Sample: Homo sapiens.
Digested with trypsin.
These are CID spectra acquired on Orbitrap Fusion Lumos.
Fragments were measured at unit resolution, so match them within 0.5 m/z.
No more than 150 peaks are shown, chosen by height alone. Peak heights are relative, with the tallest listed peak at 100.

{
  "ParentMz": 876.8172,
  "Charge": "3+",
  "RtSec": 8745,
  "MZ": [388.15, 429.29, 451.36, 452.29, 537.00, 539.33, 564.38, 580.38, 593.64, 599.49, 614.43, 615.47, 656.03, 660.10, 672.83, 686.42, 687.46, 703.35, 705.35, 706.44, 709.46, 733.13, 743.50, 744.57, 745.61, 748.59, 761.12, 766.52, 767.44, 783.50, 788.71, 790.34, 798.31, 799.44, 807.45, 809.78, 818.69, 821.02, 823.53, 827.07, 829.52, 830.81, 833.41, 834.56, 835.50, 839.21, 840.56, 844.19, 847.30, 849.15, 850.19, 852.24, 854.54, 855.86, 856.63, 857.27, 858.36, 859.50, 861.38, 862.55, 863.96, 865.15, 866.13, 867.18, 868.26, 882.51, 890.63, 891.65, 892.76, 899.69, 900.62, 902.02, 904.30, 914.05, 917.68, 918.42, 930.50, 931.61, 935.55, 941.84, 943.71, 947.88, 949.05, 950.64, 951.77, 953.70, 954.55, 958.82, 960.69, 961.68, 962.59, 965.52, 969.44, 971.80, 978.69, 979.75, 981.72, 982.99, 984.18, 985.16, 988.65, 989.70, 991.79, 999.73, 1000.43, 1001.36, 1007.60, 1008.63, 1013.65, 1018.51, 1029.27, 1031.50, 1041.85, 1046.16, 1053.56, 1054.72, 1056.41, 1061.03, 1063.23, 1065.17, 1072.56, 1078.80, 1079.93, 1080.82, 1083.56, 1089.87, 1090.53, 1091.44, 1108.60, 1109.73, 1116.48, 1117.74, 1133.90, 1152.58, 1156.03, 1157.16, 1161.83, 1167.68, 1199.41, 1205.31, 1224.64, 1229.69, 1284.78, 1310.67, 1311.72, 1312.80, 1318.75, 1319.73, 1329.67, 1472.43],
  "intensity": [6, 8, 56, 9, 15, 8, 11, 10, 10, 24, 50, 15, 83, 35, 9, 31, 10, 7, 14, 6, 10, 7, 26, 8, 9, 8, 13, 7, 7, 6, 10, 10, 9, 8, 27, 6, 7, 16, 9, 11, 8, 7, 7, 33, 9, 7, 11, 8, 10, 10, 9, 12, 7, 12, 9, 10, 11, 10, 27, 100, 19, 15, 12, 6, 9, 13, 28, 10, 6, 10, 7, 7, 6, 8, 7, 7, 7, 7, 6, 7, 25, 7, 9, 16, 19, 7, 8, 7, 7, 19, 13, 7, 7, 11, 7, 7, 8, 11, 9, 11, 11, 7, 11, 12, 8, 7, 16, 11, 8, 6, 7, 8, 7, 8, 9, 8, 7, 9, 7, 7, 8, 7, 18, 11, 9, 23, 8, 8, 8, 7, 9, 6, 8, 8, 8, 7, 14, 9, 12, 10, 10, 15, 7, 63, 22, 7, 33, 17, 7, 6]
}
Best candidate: [TMTpro]-YAFPVSNNLPLFAFEYK[TMTpro], probability 99%
Modified residues: a TMTpro tag on the N-terminus and a TMTpro tag on K17
Calculated mass: 2627.4285 Da
Mass error: +0.5 ppm
Share of listed intensity explained: 36%
Backbone bonds with an ion: 13 of 16
Protein's organism: Homo sapiens
Order taken from the database: Y1-A2, S6-N7, P10-L11
Marked peaks: 451.36 = y1, 452.29 = y1 13C, 539.33 = b2, 599.49 = b8^2, 614.43 = y2, 615.47 = y2 13C, 656.03 = b9^2, 660.10 = y8^2, 686.42 = b3, 687.46 = b3 13C, 743.50 = y3, 744.57 = y3 13C, 761.12 = b11^2, 783.50 = b4, 834.56 = b12^2, 882.51 = b5, 890.63 = y4, 891.65 = y4 13C, 943.71 = b14^2, 961.68 = y5, 962.59 = y5 13C, 1083.56 = b7, 1089.87 = b16^2, 1108.60 = y6, 1310.67 = b9, 1311.72 = b9 13C, 1318.75 = y8, 1319.73 = y8 13C